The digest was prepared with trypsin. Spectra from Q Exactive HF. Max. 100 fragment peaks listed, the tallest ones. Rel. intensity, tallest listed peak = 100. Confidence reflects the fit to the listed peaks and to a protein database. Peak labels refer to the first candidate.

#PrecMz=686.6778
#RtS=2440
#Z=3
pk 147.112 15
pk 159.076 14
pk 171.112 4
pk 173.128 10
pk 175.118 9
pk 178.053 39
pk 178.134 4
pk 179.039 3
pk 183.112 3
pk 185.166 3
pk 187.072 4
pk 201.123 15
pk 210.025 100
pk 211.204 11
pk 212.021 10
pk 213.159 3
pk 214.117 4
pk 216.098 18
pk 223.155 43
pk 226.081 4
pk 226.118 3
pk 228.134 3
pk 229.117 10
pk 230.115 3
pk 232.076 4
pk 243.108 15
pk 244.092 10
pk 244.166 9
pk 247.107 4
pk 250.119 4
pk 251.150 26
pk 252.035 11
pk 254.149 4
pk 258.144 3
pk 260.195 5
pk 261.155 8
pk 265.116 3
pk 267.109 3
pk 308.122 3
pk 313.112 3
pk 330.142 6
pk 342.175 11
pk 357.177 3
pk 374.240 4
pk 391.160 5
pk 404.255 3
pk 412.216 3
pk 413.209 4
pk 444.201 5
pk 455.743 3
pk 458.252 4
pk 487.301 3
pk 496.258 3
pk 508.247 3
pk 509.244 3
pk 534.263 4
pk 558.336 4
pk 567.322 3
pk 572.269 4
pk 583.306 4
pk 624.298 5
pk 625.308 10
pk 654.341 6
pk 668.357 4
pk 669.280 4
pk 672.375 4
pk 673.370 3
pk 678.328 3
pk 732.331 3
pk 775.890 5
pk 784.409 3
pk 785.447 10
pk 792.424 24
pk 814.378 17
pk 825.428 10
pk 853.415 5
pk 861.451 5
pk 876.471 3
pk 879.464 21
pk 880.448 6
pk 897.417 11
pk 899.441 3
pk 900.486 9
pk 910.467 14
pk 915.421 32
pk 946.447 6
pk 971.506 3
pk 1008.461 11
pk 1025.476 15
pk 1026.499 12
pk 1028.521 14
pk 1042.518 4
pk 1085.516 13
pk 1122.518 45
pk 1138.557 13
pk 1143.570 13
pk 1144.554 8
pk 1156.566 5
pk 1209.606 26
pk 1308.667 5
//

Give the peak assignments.
147.112 y1, 258.144 y2-18, 308.122 b3, 391.160 b4-18, 404.255 y3, 508.247 b5, 567.322 y4, 668.357 y5, 732.331 b7-18, 775.890 y13^2+, 825.428 y14^2+, 897.417 y7, 1008.461 y8-17, 1025.476 y8, 1138.557 y9, 1143.570 b11-18, 1144.554 b11-17, 1209.606 y10, 1308.667 y11

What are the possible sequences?
SGYTVNQVAIQNDTYKEK
Match probability: 99%

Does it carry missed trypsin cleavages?
1 found, after K16.

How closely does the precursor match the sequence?
The m/z calculates to 686.6761, so the error is +2.4 ppm.